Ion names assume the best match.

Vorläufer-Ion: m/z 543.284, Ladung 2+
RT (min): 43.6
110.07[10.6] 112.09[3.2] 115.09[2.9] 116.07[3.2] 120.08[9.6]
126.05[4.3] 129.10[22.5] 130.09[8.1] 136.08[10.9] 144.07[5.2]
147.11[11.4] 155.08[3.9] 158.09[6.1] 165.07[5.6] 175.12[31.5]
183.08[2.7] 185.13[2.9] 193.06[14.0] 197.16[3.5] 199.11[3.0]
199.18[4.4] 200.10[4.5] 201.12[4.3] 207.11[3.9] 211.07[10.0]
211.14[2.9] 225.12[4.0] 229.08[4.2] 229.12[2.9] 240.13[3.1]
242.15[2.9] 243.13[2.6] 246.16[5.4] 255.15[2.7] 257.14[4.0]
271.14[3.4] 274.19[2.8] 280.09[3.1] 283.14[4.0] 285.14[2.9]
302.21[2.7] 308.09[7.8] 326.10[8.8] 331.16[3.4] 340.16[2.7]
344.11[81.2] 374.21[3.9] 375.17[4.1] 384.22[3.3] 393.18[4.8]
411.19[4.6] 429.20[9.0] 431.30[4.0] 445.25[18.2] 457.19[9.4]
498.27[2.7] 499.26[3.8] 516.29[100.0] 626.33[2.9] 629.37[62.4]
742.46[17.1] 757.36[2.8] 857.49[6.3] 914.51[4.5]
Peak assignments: y1 +R = 175.12, y2 +A = 246.16, y3 +Q = 374.21, y4 +A = 445.25, y5 +A = 516.29, y6 +I = 629.37, y7 +L = 742.46, y8 +D = 857.49, y9 +G = 914.51, b2 +(ac)-EG = 229.08, b3 +D = 344.11, b4 +L = 457.19, y1-NH3 = 158.09, y5-NH3 = 499.26, b2-H2O = 211.07, b3-H2O = 326.10, a1 = 144.07, a4 = 429.20, internal-IA = 185.13, internal-AQ = 200.10, internal-DL-CO = 201.12, internal-DL = 229.12, internal-AAQ = 271.14, internal-IAAQ = 384.22, immonium R-NH3 = 112.09
Interpretation: (ac)-EGDLIAAQAR
Confidence: 0.99
Other possibilities: n/a
Explained intensity: 67%
Cleavages seen: 9 of 9
Protein match: Prelamin-A/C (LMNA, P02545)
Neutral mass: 1084.553 Da
Order not fixed by the main ion series: none

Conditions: The sample derives from Homo sapiens. Protein digestion was performed with trypsin. Method used for fragmentation: HCD.